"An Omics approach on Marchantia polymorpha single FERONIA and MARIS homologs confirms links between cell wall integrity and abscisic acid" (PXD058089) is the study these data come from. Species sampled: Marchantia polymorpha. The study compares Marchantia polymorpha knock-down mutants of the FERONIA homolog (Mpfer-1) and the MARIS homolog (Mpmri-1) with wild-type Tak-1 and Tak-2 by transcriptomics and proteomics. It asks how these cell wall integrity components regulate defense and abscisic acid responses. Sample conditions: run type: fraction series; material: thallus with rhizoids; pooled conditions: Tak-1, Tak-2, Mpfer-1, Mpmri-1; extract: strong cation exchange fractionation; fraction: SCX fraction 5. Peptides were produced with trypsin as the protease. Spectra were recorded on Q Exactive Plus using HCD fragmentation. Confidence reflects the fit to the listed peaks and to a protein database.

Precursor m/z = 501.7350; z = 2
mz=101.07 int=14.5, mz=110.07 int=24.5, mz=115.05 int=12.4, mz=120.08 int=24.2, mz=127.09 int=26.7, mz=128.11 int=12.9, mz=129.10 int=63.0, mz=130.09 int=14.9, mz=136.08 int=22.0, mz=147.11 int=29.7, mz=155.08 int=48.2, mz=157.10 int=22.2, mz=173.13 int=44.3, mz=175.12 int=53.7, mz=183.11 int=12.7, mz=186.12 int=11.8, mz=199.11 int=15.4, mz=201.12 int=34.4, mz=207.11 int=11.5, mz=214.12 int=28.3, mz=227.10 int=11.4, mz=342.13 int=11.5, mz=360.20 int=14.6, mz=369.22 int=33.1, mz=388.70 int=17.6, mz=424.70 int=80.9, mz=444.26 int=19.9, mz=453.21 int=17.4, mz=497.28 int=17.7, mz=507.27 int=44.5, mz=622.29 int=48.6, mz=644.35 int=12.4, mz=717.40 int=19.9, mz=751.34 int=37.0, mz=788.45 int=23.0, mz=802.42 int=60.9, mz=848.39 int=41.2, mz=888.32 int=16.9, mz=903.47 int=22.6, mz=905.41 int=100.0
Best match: PGPEDFANR
ID confidence: almost certain
Mods: none
Bond coverage: 7 of 8
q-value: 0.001
Species: Marchantia polymorpha
Neutral mass: 1001.455 Da
Residues the ladder does not order: A7-N8
What each peak is:
y1 175.12
y3 360.20
y4 507.27
y5 622.29
y6 751.34
y7 848.39
y7++ 424.70
y8 905.41
y8++ 453.21
b2 155.08
a2 127.09
internal-PE-CO 199.11
internal-PE 227.10
internal-PED 342.13
Imm-F 120.08